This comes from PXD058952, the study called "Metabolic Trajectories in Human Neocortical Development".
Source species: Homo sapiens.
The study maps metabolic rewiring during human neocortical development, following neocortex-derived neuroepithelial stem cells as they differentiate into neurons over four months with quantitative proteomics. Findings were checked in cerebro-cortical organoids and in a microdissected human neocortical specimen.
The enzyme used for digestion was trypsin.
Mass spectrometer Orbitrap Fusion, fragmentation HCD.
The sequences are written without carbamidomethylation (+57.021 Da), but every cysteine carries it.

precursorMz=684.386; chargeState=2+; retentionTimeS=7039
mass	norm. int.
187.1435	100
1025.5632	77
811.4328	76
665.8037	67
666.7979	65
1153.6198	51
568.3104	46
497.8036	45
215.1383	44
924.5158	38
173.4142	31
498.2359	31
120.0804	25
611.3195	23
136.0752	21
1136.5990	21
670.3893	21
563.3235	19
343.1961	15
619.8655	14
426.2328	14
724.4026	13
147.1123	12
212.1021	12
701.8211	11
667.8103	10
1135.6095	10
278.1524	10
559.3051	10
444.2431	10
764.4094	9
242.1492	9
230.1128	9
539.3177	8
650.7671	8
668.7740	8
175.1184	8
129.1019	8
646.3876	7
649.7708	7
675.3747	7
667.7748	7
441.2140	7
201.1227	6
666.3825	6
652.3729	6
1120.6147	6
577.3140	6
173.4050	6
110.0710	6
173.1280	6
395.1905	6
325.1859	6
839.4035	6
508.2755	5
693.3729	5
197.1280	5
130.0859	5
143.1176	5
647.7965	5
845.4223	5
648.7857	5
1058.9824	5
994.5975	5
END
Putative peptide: TLQTISLLGYMK (prob. 0.99)
Molecular formula: C62H106N14O18S
Bond coverage: 10 of 11
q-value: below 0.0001
From protein: SWI/SNF-related matrix-associated actin-dependent regulator of chromatin subfamily A member 5 (SMARCA5, O60264)
Position in protein: 212-223
Species: Homo sapiens
Measured neutral mass: 1366.757 Da
Stretches of unproven order: T1-L2
Ion assignments: 129.1019 is y1-H2O, 130.0859 is y1-NH3, 136.0752 is Imm-Y, 147.1123 is y1, 173.1280 is int IS-CO, 187.1435 is a2, 197.1280 is b2-H2O, 201.1227 is int IS, 212.1021 is int QT-H2O, 215.1383 is b2, 230.1128 is int QT, 242.1492 is int LQ, 278.1524 is y2, 325.1859 is b3-H2O, 343.1961 is b3, 426.2328 is b4-H2O, 441.2140 is y3, 444.2431 is b4, 498.2359 is y4, 539.3177 is b5-H2O, 568.3104 is y10-H2O 2+, 577.3140 is y10 2+, 611.3195 is y5, 675.3747 is precursor-H2O 2+, 724.4026 is y6, 811.4328 is y7, 924.5158 is y8, 1025.5632 is y9, 1135.6095 is y10-H2O, 1136.5990 is y10-NH3, 1153.6198 is y10